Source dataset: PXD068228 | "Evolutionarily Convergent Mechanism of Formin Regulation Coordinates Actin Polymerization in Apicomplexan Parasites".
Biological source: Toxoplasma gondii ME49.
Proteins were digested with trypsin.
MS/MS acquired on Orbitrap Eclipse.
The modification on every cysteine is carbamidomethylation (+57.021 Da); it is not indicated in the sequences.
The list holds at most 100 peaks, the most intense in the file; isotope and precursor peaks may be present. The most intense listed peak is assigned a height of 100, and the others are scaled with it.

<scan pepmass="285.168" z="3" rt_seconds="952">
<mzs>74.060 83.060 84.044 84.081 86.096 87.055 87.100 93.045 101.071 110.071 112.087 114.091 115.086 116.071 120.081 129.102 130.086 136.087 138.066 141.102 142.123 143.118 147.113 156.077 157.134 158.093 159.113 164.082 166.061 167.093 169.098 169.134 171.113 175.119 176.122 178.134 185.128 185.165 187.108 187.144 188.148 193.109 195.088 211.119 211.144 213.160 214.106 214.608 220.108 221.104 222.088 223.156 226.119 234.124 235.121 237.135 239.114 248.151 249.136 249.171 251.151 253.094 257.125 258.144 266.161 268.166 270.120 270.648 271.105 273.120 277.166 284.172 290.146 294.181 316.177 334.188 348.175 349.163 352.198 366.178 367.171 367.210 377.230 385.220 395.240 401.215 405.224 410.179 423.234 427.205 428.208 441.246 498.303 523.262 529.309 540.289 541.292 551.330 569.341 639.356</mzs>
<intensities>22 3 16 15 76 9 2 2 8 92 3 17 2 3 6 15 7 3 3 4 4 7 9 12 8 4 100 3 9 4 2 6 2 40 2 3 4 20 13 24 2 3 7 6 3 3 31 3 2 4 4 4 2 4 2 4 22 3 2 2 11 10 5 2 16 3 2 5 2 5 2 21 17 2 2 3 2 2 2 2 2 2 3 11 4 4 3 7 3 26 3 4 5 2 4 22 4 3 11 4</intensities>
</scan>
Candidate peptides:
1. TLVLHDR, probability 98%
PTMs: none
Formula: C37H64N12O11
Backbone bonds with an ion: 5 of 6
Organism: Toxoplasma gondii
Order not fixed by the main ion series: T1-L2
Peaks accounted for:
m/z 74.060: a1+
m/z 86.096: L/I immonium
m/z 87.100: L/I immonium 13C
m/z 110.071: H immonium
m/z 112.087: R-NH3 immonium
m/z 158.093: y1-NH3+
m/z 175.119: y1+
m/z 176.122: y1+ 13C
m/z 185.165: internal-LV-CO
m/z 187.144: a2+
m/z 188.148: a2+ 13C
m/z 213.160: internal-LV
m/z 214.106: y3++
m/z 214.608: y3++ 13C
m/z 223.156: internal-LH-CO
m/z 251.151: internal-LH
m/z 253.094: internal-HD
m/z 270.648: y4++
m/z 273.120: y2-NH3+
m/z 290.146: y2+
m/z 366.178: internal-LHD
m/z 410.179: y3-NH3+
m/z 427.205: y3+
m/z 428.208: y3+ 13C
m/z 523.262: y4-NH3+
m/z 540.289: y4+
m/z 541.292: y4+ 13C
m/z 639.356: y5+